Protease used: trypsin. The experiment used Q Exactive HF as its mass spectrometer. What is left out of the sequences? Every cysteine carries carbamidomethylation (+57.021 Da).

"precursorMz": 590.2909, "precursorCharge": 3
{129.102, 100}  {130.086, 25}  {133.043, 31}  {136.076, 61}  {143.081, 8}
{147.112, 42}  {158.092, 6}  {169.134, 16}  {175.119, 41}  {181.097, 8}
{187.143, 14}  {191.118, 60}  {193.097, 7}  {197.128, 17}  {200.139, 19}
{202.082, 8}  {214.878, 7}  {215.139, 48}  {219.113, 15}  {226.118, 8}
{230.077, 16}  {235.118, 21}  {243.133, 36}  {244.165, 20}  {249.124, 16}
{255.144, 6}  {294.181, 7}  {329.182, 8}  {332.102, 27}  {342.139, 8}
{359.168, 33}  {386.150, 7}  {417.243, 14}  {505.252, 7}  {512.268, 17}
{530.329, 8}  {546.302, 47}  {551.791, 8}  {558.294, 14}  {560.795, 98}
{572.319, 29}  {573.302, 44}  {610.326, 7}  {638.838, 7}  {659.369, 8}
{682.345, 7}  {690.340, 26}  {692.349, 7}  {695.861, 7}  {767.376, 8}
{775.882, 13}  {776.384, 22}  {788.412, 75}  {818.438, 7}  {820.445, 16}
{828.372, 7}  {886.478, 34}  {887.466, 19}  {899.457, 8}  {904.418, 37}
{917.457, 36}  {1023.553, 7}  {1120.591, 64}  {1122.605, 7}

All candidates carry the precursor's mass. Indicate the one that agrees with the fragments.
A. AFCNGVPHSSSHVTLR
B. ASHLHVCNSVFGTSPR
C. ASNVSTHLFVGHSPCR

A; AFCNGVPHSSSHVTLR.

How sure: 0.99
Interpreted peaks:
ion	m/z
imm C(cam)	133.043
y1-17	158.092
y1	175.119
a2	191.118
b2	219.113
CNG internal	332.102
y9^2	512.268
y10-18^2	551.791
y10^2	560.795
y11^2	610.326
y12^2	638.838
y13^2	695.861
y14-17^2	767.376
y14^2	775.882
y14^2 13C	776.384
y8	886.478
y9	1023.553
y10	1120.591